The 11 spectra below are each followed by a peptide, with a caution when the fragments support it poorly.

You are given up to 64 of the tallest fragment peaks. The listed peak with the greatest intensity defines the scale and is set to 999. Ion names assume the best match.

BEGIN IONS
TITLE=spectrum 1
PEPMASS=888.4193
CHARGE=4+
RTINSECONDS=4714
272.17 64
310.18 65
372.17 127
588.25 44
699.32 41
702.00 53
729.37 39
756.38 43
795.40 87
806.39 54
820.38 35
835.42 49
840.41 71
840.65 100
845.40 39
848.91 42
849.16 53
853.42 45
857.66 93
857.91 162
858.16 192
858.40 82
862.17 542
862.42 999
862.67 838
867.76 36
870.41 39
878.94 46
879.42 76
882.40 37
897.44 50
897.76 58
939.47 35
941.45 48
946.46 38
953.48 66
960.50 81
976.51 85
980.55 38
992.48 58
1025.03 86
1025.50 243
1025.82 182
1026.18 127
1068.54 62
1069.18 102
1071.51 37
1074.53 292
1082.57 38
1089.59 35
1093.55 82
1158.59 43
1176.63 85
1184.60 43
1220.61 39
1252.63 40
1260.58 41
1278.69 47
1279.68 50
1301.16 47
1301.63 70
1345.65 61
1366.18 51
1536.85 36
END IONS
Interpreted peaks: {"310.18": "y2 +YK", "756.38": "y6", "1071.51": "y8 +EW", "1184.60": "y9 +L", "835.42": "y13^2", "372.17": "b3 +SHF", "588.25": "b5 +TD", "845.40": "b7 +KE", "1260.58": "b11", "699.32": "b12^2 +H", "820.38": "b14^2 +EL", "941.45": "b16^2 +IE", "870.41": "b22^3", "1279.68": "y10-18", "1068.54": "y17-18^2"}
Candidate peptides:
1. SHFTDKETGQEHELIESM(cam)PLLEWFANNYK - very weak

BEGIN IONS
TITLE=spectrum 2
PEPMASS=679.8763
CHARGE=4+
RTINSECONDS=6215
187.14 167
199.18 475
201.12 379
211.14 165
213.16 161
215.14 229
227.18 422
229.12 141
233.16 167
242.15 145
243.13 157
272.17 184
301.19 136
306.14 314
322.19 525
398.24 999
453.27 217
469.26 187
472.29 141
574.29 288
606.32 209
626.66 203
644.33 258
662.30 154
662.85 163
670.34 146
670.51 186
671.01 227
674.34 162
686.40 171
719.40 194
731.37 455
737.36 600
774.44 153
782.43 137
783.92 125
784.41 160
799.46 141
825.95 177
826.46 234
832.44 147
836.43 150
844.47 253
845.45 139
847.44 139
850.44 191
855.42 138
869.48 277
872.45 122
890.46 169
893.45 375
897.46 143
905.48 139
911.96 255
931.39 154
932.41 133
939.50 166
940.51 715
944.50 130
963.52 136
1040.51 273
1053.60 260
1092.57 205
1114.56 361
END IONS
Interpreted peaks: {"301.19": "y3 +PGK", "398.24": "y4 +P", "215.14": "b2 +LT", "872.45": "b7", "1114.56": "b9 +LE", "606.32": "b10^2 +P", "662.85": "b11^2 +L", "719.40": "b12^2 +L", "783.92": "b13^2 +E", "855.42": "b7-17", "187.14": "a2", "784.41": "b13^2+i"}
Candidate peptides:
1. LTEVKDE(cam)LEPLLELVEQGIIPPGK - very weak
2. LTE(cam)VKDELEPLLELVEQGIIPPGK - very weak
3. LTEVK(cam)DELEPLLELVEQGIIPPGK - very weak
4. LTEVKD(cam)ELEPLLELVEQGIIPPGK - very weak
Positional isomers that this scan does not fully resolve.

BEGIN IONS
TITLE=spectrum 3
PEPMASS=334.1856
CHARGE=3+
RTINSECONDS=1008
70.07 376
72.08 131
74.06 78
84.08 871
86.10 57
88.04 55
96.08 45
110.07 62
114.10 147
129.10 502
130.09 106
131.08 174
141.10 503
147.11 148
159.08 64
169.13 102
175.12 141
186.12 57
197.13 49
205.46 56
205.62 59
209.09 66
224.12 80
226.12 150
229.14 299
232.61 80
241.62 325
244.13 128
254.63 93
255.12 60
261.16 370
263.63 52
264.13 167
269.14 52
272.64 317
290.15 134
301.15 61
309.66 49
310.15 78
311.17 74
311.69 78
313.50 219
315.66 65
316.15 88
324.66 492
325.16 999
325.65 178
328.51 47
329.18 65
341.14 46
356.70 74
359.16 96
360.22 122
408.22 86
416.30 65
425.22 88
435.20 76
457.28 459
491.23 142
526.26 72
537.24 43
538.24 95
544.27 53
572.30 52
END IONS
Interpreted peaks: none
Candidate peptides: no peptide assigned

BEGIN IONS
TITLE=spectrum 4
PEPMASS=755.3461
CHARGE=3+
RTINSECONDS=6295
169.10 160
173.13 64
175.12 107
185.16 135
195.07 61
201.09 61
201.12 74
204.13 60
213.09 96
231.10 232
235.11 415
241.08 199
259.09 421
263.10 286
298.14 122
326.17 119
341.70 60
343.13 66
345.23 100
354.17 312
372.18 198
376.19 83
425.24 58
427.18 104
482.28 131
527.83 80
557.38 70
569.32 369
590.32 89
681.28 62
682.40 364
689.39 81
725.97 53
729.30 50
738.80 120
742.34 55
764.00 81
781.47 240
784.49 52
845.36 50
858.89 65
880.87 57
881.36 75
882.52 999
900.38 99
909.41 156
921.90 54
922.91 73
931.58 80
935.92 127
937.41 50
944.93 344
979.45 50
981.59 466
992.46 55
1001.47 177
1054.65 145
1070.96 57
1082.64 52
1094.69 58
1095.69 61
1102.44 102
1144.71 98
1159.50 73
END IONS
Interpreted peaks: {"204.13": "y2 +GK", "590.32": "y6", "689.39": "y7 +V", "858.89": "y16^2", "909.41": "y17^2 +T", "944.93": "y18^2 +A", "1001.47": "y19^2 +I", "263.10": "b2 +DF", "376.19": "b3 +I", "935.92": "y18-18^2", "992.46": "y19-18^2", "881.36": "b8-18", "235.11": "a2"}
Candidate peptides:
1. DFIATLEAEAFDDVVGETVGK and a calcium ion in place of two protons (+37.947 Da), position not fixed by the fragments - weak

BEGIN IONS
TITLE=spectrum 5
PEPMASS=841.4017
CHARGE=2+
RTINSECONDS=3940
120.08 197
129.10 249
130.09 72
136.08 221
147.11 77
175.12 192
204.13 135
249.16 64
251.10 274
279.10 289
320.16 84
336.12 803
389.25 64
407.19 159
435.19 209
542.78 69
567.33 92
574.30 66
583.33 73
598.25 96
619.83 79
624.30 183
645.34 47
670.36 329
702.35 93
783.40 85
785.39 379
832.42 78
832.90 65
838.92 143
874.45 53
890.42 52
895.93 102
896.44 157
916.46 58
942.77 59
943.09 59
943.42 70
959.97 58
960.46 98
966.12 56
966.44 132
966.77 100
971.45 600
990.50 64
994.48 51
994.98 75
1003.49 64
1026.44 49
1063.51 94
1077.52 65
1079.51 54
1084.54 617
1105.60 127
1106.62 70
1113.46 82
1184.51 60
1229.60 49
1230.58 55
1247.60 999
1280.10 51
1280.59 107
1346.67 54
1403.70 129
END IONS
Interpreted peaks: {"175.12": "y1 +R", "389.25": "y3 +TL", "583.33": "y5 +GH", "670.36": "y6 +S", "785.39": "y7 +D", "971.45": "y8 +E(cam)", "1084.54": "y9 +L", "542.78": "y9^2", "1247.60": "y10 +Y", "624.30": "y10^2", "1346.67": "y11 +V", "1403.70": "y12 +G", "702.35": "y12^2", "279.10": "b2 +DY", "336.12": "b3 +G", "435.19": "b4 +V", "598.25": "b5 +Y", "1229.60": "y10-18", "1230.58": "y10-17", "251.10": "a2", "407.19": "a4", "136.08": "Imm-Y"}
Candidate peptides:
1. DYGVYLE(cam)DSGHTLR - strong
Modifications: carbamidomethylation on E7; Bond coverage: 10 of 13; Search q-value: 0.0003

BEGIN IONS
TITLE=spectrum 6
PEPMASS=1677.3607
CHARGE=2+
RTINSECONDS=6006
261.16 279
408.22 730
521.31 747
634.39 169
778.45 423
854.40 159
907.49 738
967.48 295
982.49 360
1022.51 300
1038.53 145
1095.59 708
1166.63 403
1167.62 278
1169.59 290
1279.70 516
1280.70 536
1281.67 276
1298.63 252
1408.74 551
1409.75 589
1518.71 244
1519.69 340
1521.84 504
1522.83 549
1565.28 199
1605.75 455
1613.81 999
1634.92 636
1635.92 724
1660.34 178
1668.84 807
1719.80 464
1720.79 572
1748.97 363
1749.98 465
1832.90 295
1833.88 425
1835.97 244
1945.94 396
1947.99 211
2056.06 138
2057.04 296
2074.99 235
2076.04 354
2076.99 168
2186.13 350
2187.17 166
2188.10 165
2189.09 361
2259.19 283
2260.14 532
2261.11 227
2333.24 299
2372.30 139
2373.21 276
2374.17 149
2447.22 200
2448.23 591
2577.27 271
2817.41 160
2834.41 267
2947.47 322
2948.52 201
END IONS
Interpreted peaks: {"261.16": "y2 +NK", "408.22": "y3 +F", "521.31": "y4 +I", "634.39": "y5 +I", "778.45": "y7 +GS", "907.49": "y8 +E", "1022.51": "y9 +D", "1169.59": "y10 +F", "1298.63": "y11 +E", "1518.71": "y13 +GY", "1605.75": "y14 +S", "1719.80": "y15 +N", "1832.90": "y16 +L", "1945.94": "y17 +L", "2074.99": "y18 +E", "2188.10": "y19 +L", "982.49": "b10", "1095.59": "b11 +I", "1166.63": "b12 +A", "1279.70": "b13 +L", "1408.74": "b14 +E", "1521.84": "b15 +L", "1634.92": "b16 +L", "1748.97": "b17 +N", "1835.97": "b18 +S", "2056.06": "b20 +GY", "2447.22": "b23 +EFD", "1668.84": "precursor-17^2", "1280.70": "b13+i", "1409.75": "b14+i", "1635.92": "b16+i", "1720.79": "y15+i", "1749.98": "b17+i", "2189.09": "y19+i"}
Candidate peptides:
1. KPPTFGD(-h2o)ASVIALELLNSGYEFDEGSIIFNK - very weak
2. KPPT(-h2o)FGDASVIALELLNSGYEFDEGSIIFNK - very weak
3. KPPTFGDAS(-h2o)VIALELLNSGYEFDEGSIIFNK - very weak
Positional isomers that this scan does not fully resolve.

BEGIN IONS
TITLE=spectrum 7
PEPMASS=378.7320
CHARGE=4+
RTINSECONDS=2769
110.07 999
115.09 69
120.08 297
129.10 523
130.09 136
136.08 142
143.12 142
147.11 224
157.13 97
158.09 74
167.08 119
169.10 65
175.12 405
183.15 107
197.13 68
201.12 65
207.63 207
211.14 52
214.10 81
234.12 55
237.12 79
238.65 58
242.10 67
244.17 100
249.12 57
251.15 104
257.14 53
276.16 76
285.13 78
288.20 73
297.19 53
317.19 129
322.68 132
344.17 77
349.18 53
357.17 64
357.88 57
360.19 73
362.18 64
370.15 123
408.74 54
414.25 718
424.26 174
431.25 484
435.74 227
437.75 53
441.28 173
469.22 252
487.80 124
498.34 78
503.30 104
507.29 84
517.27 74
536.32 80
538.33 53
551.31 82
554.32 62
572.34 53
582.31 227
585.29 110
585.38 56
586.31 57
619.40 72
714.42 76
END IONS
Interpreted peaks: {"147.11": "y1 +K", "244.17": "y2 +P", "585.38": "y4 +K(cam)R", "714.42": "y5 +E", "431.25": "y6^2 +F", "487.80": "y7^2 +L", "536.32": "y8^2 +P", "357.88": "y8^3", "441.28": "b4", "538.33": "b5 +P", "129.10": "y1-18", "130.09": "y1-17", "211.14": "b2-17", "424.26": "b4-17", "120.08": "Imm-F"}
Candidate peptides:
1. KVVNPLFEK(cam)RPK - moderate
2. KVVNPLFE(cam)KRPK - very weak
Positional isomers that this scan does not fully resolve.

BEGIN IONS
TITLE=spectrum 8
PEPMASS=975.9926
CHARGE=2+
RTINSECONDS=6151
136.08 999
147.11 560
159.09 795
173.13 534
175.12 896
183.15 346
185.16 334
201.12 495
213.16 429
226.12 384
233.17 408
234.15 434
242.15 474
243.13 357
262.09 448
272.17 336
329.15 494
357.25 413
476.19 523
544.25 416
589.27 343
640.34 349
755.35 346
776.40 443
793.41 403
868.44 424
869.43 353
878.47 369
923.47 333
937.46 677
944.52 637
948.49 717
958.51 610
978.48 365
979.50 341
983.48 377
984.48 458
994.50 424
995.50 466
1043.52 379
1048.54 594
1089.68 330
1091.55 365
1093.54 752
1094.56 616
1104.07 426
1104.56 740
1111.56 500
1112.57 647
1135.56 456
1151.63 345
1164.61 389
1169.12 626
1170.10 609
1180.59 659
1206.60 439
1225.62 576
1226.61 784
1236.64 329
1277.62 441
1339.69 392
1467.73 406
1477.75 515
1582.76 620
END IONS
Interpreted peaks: {"147.11": "y1 +K", "1043.52": "y9", "1180.59": "y10 +H", "242.15": "b3 +VAA", "995.50": "b9", "1225.62": "b11 +MV", "1226.61": "b11+i"}
Candidate peptides:
1. VAAC(cam)E(me)LLHSMVMFMLGK - weak

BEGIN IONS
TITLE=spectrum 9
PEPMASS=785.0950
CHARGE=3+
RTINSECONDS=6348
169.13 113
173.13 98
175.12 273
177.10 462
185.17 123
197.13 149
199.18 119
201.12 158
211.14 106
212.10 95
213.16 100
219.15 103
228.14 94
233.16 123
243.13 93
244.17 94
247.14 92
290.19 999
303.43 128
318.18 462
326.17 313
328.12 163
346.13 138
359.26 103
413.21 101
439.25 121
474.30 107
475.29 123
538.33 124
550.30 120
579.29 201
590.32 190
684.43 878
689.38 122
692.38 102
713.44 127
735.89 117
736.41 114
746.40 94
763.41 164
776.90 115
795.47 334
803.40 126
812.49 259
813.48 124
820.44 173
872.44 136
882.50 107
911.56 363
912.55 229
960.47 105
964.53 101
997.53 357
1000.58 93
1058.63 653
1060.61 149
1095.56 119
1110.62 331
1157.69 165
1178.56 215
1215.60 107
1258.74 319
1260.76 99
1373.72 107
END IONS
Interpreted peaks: {"359.26": "y3 +LVK", "474.30": "y4 +D", "684.43": "y6 +PL", "812.49": "y7 +Q", "911.56": "y8 +V", "1058.63": "y9 +F", "1157.69": "y10 +V", "1258.74": "y11 +T", "318.18": "b2 +(cam)-FL", "579.29": "b5 +FGG", "692.38": "b6 +L", "763.41": "b7 +A", "820.44": "b8 +G", "795.47": "y7-17", "1178.56": "b12-18", "177.10": "a1", "290.19": "a2", "173.13": "int TV-28", "185.17": "int LV-28", "201.12": "int TV", "211.14": "int PL", "213.16": "int LV", "219.15": "int VF-28", "228.14": "int VQ", "247.14": "int VF", "326.17": "int PLD", "538.33": "int PLDLV"}
Candidate peptides:
1. (cam)-FLFGGLAGM(ox)GATVFVQPLDLVK - moderate

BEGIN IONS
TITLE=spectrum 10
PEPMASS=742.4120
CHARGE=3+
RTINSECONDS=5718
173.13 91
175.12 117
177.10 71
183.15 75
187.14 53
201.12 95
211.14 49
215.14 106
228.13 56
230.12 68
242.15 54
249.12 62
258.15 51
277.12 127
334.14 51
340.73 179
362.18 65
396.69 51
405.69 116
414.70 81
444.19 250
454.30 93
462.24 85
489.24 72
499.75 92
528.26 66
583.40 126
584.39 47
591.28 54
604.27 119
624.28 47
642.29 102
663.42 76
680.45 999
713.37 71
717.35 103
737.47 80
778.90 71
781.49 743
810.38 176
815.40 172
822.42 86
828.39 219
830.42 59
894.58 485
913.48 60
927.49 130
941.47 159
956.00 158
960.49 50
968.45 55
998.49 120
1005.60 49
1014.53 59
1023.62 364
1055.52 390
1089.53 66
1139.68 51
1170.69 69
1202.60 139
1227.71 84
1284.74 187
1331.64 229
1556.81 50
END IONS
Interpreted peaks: {"175.12": "y1 +R", "583.40": "y5", "680.45": "y6 +P", "340.73": "y6^2", "781.49": "y7 +T", "894.58": "y8 +I", "1023.62": "y9 +E", "1170.69": "y10 +F", "1227.71": "y11 +G", "1284.74": "y12 +G", "334.14": "b3 +M(ox)SV", "642.29": "b6 +QPT(-h2o)", "828.39": "b8 +VS", "941.47": "b9 +L", "998.49": "b10 +G", "1055.52": "b11 +G", "1202.60": "b12 +F", "1331.64": "b13 +E", "663.42": "y6-17", "1005.60": "y9-18", "444.19": "b4-18", "624.28": "b6-18", "810.38": "b8-18", "913.48": "a9", "173.13": "int SL-28", "187.14": "int IT-28", "201.12": "int SL", "215.14": "int IT", "228.13": "int VQ", "249.12": "int FE-28", "258.15": "int SLG", "277.12": "int FE"}
Candidate peptides:
1. M(ox)SVQPT(-h2o)VSLGGFEITPPVVLR - weak
2. M(ox)S(-h2o)VQPTVSLGGFEITPPVVLR - very weak
Positional isomers that this scan does not fully resolve.

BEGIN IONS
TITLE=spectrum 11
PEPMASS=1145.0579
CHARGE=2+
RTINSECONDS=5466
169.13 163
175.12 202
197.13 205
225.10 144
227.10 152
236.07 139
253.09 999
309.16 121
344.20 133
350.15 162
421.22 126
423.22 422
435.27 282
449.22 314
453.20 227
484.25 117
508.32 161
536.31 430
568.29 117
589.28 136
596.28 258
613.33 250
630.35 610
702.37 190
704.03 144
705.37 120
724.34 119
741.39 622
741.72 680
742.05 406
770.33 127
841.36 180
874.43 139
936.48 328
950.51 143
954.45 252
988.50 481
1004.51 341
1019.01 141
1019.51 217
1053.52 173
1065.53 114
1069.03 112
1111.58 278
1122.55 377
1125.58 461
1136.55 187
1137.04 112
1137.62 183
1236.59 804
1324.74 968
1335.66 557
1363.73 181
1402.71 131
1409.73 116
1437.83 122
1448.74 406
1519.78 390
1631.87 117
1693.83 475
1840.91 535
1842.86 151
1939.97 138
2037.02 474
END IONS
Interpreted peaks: {"175.12": "y1 +R", "435.27": "y3 +FL", "936.48": "y8", "1065.53": "y9 +E", "1122.55": "y10 +G", "1236.59": "y11 +N", "1335.66": "y12 +V", "1448.74": "y13 +L", "1519.78": "y14 +A", "1693.83": "y15 +C(pam)", "1840.91": "y16 +F", "1939.97": "y17 +V", "2037.02": "y18 +P", "1019.01": "y18^2", "253.09": "b2 +DH", "350.15": "b3 +P", "449.22": "b4 +V", "596.28": "b5 +F", "770.33": "b6 +C(pam)", "841.36": "b7 +A", "954.45": "b8 +L", "1053.52": "b9 +V", "225.10": "a2", "421.22": "a4", "568.29": "a5", "169.13": "int PV-28", "197.13": "int PV", "344.20": "int PVF", "589.28": "int PVFC(pam)A", "702.37": "int PVFC(pam)AL", "1019.51": "y18^2+i"}
Candidate peptides:
1. DHPVFC(pam)ALVNGEGEVTDFLR - strong
Modifications: propionamide on C6; Bond coverage: 13 of 19; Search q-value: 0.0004

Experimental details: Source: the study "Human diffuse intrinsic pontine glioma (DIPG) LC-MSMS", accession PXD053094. The sample analysed here came from Homo sapiens. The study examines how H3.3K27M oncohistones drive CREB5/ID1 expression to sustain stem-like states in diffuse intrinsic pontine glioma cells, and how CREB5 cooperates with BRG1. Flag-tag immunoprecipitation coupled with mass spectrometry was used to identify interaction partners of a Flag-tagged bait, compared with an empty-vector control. Proteins were proteolysed with trypsin. Which instrument and fragmentation? Q Exactive HF and HCD.